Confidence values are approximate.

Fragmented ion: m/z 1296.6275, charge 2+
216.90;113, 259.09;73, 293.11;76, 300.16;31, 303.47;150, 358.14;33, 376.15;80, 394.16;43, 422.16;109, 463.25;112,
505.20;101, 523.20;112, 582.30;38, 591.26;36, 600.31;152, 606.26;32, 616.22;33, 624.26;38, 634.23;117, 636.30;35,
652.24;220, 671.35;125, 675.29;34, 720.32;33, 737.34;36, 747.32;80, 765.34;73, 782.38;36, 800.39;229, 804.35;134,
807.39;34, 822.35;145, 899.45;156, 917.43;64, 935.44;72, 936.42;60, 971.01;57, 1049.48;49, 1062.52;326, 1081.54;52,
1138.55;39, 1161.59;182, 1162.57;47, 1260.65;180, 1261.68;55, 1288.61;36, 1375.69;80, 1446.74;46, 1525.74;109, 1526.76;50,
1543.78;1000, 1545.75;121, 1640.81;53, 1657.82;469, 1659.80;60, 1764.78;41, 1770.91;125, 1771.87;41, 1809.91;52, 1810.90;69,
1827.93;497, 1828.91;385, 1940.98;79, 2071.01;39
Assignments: y5 463.25 | y6 +H 600.31 | y7 +A 671.35 | y8 +E 800.39 | y9 +V 899.45 | y10 +Y 1062.52 | y11 +V 1161.59 | y12 +V 1260.65 | y13 +D 1375.69 | y14 +A 1446.74 | y15 +P 1543.78 | y16 +N 1657.82 | y17 +L 1770.91 | y18 +G 1827.93 | y19 +I 1940.98 | y19²⁺ 971.01 | b3 +ETY 394.16 | b4 +E 523.20 | b5 +E 652.24 | b6 +I 765.34 | b7 +G 822.35 | b8 +L 935.44 | b9 +N 1049.48 | y6-H2O 582.30 | y8-H2O 782.38 | y15-NH3 1526.76 | y16-NH3 1640.81 | y18-H2O 1809.91 | y18-NH3 1810.90 | b3-H2O 376.15 | b4-H2O 505.20 | b5-H2O 634.23 | b6-H2O 747.32 | b7-H2O 804.35 | b8-H2O 917.43 | a5 624.26 | a6 737.34 | internal-EE 259.09 | internal-YE 293.11 | internal-EIG 300.16 | internal-YEE 422.16
Proposed peptides:
- ETYEEIGLNPADVVYVEAHGTGTK	high, 99%
Formula: C114H174N28O41
Calculated monoisotopic mass: 2591.2391 Da
Error: +0.5 ppm
Backbone bonds with an ion: 17 of 23
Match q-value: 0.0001
Precursor neutral mass: 2591.240 Da
Order taken from the database: E1-Y3, G20-K24

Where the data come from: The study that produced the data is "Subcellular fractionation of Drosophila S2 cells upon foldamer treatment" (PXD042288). Sample origin: Drosophila melanogaster. Sample conditions: material: cultured cells; medium: Schneider's Drosophila medium; time: 48 h. The enzyme used for digestion was trypsin. How were the spectra acquired? On Q Exactive HF, using HCD.